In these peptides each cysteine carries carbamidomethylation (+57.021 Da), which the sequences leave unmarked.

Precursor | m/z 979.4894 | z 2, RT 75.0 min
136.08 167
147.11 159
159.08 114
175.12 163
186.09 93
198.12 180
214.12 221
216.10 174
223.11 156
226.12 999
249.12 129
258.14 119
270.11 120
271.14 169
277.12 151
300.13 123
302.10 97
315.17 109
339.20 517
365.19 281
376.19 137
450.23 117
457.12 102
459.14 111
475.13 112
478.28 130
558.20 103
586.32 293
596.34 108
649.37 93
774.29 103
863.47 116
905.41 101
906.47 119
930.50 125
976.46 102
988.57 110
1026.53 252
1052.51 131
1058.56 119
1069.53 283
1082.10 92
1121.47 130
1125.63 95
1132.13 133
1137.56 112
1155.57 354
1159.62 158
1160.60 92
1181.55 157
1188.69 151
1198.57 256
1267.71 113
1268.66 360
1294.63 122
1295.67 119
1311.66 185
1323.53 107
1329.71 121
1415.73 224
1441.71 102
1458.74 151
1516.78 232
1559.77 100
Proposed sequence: VNGQTFLEYEQK[Carbamyl]LSMK [90%]
Mods: carbamylation on K12
Chemical formula: C86H136N22O28S
Calculated mass: 1956.9615 Da
Error: +1.4 ppm
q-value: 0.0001
Protein's organism: Dreissena polymorpha
Precursor neutral mass: 1956.964 Da
Residues whose order the peaks leave open: V1-N2, K12-L13, S14-M15
Ions assigned: immonium Y at 136.08 | y1 at 147.11 | b2 at 214.12 | b3 at 271.14 | int. NGQ at 300.13 | y3 at 365.19 | y5 at 649.37 | y7 at 906.47 | b9 at 1052.51 | y8 at 1069.53 | b10 at 1181.55 | y9 at 1198.57 | y10-NH3 at 1294.63 | y10 at 1311.66 | y11-NH3 at 1441.71 | y11 at 1458.74 | y12 at 1559.77

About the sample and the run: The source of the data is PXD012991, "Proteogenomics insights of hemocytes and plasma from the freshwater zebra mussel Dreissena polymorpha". The sample is from Dreissena polymorpha. Proteins were proteolysed with trypsin. Instrument = Q Exactive.